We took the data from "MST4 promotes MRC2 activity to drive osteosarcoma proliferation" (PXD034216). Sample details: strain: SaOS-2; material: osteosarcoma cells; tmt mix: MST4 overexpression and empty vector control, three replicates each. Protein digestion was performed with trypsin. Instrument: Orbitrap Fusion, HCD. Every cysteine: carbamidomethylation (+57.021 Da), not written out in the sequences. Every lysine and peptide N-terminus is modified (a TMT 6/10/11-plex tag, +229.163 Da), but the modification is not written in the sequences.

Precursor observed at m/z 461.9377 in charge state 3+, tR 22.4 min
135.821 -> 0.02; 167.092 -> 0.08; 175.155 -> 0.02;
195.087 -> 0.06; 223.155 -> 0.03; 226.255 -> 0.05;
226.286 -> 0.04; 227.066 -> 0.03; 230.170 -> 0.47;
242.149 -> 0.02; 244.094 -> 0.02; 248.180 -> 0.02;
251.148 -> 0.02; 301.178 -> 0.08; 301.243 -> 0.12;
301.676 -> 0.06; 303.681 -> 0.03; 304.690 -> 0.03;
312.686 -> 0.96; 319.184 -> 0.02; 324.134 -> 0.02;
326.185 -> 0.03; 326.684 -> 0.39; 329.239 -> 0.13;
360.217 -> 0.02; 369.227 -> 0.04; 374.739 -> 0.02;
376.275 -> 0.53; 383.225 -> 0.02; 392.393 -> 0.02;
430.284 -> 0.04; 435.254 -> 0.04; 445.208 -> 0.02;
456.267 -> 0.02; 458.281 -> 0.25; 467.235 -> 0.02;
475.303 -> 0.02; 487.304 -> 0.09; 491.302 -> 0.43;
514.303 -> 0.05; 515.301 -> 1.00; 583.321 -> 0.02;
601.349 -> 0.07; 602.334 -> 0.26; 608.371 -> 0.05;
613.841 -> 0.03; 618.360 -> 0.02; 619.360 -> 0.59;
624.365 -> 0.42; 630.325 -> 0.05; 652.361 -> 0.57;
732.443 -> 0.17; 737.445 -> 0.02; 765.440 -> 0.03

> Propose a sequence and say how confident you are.
VEGHIQDK, 99%

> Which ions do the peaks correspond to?
internal GH-CO 167.09 | internal GH 195.09 | internal HI-CO 223.16 | tag ion 230.17 | internal IQ 242.15 | internal QD 244.09 | internal HI 251.15 | y3-H2O²⁺ 301.18 | a1 301.24 | b4²⁺ 326.68 | b1 329.24 | y1 376.28 | b5²⁺ 383.23 | a2 430.28 | y5²⁺ 435.25 | b2 458.28 | a3 487.30 | y2 491.30 | b3 515.30 | y3-H2O 601.35 | y3-NH3 602.33 | y3 619.36 | a4 624.37 | b4 652.36 | y4 732.44 | a5 737.45 | b5 765.44

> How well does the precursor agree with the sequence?
theoretical_mz=461.9381; error=-0.8 ppm.

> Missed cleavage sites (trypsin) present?
Count: 0.

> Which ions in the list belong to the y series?
y1, y2, y3, y4 and y5.